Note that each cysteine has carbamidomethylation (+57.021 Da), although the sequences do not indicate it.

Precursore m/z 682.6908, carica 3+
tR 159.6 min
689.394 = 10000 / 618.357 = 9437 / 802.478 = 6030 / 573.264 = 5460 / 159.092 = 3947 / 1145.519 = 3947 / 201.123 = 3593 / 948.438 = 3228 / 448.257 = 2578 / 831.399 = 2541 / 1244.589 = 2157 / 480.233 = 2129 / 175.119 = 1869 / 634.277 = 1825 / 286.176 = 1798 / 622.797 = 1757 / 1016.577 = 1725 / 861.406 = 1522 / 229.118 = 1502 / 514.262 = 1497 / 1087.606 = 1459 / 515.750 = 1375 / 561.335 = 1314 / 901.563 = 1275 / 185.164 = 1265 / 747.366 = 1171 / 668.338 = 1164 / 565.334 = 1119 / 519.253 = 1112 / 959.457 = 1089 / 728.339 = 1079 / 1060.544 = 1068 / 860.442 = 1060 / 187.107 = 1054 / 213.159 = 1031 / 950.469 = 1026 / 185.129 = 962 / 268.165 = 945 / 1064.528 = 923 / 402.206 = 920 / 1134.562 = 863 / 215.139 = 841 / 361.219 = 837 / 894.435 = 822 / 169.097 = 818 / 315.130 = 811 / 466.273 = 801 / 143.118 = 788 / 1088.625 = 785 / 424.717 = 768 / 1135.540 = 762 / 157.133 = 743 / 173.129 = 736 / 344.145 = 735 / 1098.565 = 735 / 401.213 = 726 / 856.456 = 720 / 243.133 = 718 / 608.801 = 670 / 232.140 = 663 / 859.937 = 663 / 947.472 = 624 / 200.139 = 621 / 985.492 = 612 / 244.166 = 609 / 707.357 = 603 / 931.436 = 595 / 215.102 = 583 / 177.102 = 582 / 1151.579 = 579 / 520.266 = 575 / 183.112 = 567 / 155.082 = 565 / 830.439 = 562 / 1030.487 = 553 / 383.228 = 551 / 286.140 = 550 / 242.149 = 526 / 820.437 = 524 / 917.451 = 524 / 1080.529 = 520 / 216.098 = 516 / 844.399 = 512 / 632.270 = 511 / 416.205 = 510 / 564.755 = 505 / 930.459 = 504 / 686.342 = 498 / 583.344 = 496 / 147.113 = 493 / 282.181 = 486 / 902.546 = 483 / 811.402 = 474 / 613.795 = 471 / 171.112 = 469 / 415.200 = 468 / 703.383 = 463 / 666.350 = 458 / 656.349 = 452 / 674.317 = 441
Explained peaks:
  175.119 y1
  361.219 y3
  448.257 y4
  561.335 y5
  618.357 y6
  689.394 y7
  802.478 y8
  1016.577 y10
  1087.606 y11
  243.133 b2
  514.262 b4
  668.338 b6
  831.399 b7
  416.205 b7^2
  959.457 b8
  480.233 b8^2
  1030.487 b9
  515.750 b9^2
  1145.519 b10
  573.264 b10^2
  1244.589 b11
  622.797 b11^2
  564.755 b10-NH3^2
  613.795 b11-H2O^2
  215.139 a2
  143.118 internal GI-CO
  155.082 internal PG
  157.133 internal IA-CO
  169.097 internal SV-H2O
  171.112 internal GI
  173.129 internal IS-CO
  183.112 internal IS-H2O
  185.129 internal IA
  185.164 internal VI-CO
  187.107 internal SV
  201.123 internal IS
  213.159 internal VI
  215.102 internal DV
  242.149 internal IAG
  286.140 internal ADV
  315.130 internal QAD
  632.270 internal PGYQAD
Assignment: LERDPGYQADVIAGISSVR (99%)
Modifications: none; Elemental formula: C88H144N26O30; Calculated monoisotopic mass: 2045.0542 Da; Precursor mass error: -1.8 ppm; Intensity explained: 61%; Bond coverage: 14 of 18; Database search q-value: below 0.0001; Order not shown by the fragments: L1-E2, R3-D4, P5-G6, S17-V18

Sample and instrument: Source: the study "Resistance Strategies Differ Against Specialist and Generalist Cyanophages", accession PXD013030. Experimental condition: organism: Synechococcus; treatment: uninfected. Protease: trypsin. Fragmentation was carried out by HCD, with Q Exactive as the instrument.